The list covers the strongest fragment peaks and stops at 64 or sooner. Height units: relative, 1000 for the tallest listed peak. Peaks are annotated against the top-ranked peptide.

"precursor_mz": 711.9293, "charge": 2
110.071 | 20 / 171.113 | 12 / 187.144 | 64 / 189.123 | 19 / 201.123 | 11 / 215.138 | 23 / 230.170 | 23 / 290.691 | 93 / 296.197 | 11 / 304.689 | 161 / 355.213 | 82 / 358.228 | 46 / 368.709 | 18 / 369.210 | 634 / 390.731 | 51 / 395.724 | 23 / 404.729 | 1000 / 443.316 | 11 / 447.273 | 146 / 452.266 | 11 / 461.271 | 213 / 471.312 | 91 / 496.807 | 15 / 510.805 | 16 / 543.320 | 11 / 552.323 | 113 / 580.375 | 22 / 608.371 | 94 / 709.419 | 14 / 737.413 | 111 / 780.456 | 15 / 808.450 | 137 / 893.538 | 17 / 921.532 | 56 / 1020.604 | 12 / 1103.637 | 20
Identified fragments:
189.123: y(2)
358.228: b(1)
471.312: b(2)
608.371: b(3)
737.413: b(4)
808.450: b(5)
404.729: b(5)^2
921.532: b(6)
461.271: b(6)^2
1020.604: b(7)
510.805: b(7)^2
171.113: y(2)-H2O
395.724: b(5)-H2O^2
452.266: b(6)-H2O^2
1103.637: b(8)-H2O
552.323: b(8)-H2O^2
443.316: a(2)
580.375: a(3)
709.419: a(4)
780.456: a(5)
893.538: a(6)
187.144: int(TL-CO)
201.123: int(VT)
215.138: int(TL)
110.071: imm H
230.170: cleaved tag
Proposed peptides:
1) (+229.16)-QLHEAIVTLGL	0.99
Formula: C62[13C]4H112N15[15N]O18
Calculated mass: 1421.8445 Da
Precursor mass error: -0.3 ppm
Share of listed intensity explained: 64%
Bonds covered: 8 of 10
Source protein: Leucine-rich PPR motif-containing protein, mitochondrial (Lrpprc, Q6PB66)
Protein positions: 806-816
Taxon: Mus musculus
Precursor neutral mass: 1421.844 Da
Stretches of unproven order: T8-L9, G10-L11

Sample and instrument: organism=Mus musculus. The sample: strain: C57BL/6J; genotype: wild type. Digest: trypsin. The instrument used was Orbitrap Fusion Lumos.